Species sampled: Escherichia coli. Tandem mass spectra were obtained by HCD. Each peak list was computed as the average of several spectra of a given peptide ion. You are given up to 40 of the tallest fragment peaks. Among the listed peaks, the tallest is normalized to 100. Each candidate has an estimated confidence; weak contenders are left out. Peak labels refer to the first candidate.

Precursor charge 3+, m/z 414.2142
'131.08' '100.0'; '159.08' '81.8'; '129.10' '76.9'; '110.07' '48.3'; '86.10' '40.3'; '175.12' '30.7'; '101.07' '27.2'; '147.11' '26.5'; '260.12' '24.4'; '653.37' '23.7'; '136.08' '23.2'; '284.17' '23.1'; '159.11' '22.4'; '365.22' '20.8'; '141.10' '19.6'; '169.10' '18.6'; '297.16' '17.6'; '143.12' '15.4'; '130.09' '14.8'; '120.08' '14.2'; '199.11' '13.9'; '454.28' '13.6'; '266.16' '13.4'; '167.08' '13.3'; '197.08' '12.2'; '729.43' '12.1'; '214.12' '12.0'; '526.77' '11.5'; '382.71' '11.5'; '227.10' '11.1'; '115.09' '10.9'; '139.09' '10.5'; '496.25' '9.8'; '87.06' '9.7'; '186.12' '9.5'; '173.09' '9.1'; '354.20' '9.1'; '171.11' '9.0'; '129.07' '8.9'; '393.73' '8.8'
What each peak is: imm. Q 101.07, imm. H 110.07, y1-H2O 129.10, y1-NH3 130.09, a2 131.08, int. AV-CO 143.12, y1 147.11, b2 159.08, int. AV 171.11, int. AT 173.09, b3 260.12, y2-H2O 266.16, y2 284.17, y4 454.28, y6 653.37
First choice: SATP(diox)AQAQAVHK
Estimated probability: 0.99
Other possibilities: none
PTMs: dioxidation on P4
Calculated monoisotopic mass: 1239.6208 Da
Cleavages seen: 6 of 11
Protein's organism: Escherichia coli
Residues whose order the peaks leave open: S1-A2, P4-Q6, A7-Q8, A9-V10